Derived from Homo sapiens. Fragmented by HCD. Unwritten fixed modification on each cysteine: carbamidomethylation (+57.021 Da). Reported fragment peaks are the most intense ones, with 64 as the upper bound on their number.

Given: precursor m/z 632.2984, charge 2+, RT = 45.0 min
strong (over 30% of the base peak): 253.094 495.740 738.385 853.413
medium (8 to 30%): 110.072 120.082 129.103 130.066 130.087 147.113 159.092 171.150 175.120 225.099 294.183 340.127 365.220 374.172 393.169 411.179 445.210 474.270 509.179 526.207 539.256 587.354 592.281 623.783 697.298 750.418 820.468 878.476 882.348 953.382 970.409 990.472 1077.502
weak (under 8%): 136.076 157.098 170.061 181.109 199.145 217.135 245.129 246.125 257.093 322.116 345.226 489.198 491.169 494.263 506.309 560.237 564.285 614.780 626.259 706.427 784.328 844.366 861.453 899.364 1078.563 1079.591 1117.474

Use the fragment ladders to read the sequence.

Precursor neutral mass is 1262.582 Da (m/z 632.2984, charge state 2+).

In the y series, reading runs from the C-terminus and begins at water plus a proton (19.018):
y1 147.113: +128.095 = K
y2 294.183: +147.070 = F
y3 365.220: +71.037 = A
y4 494.263: +129.043 = E
y6 738.385: +244.122 = a gap that fits F + P, or L/I + M (order open)
y7 853.413: +115.028 = D
y8 990.472: +137.059 = H
y9 1077.502: +87.030 = S
Gap between the last y ion and the whole peptide (MH+): 186.09 = W

b-ion series, N-terminus onward, starting at 1.007 (a proton):
b? 411.179: +410.172 = a gap (residues unknown)
b? 526.207: +115.028 = D
b? 899.364: +373.157 = a gap (residues unknown)
b? 970.409: +71.045 = A
b? 1117.474: +147.065 = F
Interval from the last b ion to the full peptide (MH+ less H2O): 128.10 = K

From these steps alone: WSHD[244.122 Da]EAFK.

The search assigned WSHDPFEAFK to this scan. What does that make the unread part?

244.122 Da is PF, whose residues add up to 244.121.
The peptide's calculated mass is 1262.572 Da.

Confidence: secure
Peak identities:
738.385 → y6
495.740 → y8^2
253.094 → internal-HD
853.413 → y7
120.082 → imm. F
147.113 → y1
159.092 → imm. W
110.072 → imm. H
623.783 → precursor-NH3^2
294.183 → y2
539.256 → y9^2
129.103 → y1-H2O
365.220 → y3
526.207 → b4
130.087 → y1-NH3
990.472 → y8
225.099 → internal-SH
445.210 → internal-PFEA
340.127 → internal-SHD
970.409 → b8
374.172 → internal-PFE
393.169 → b3-H2O
1077.502 → y9
411.179 → b3
592.281 → internal-PFEAF
494.263 → y4
899.364 → b7
245.129 → internal-PF
217.135 → internal-PF-CO
322.116 → internal-SHD-H2O
246.125 → a2
489.198 → internal-DPFE
1117.474 → b9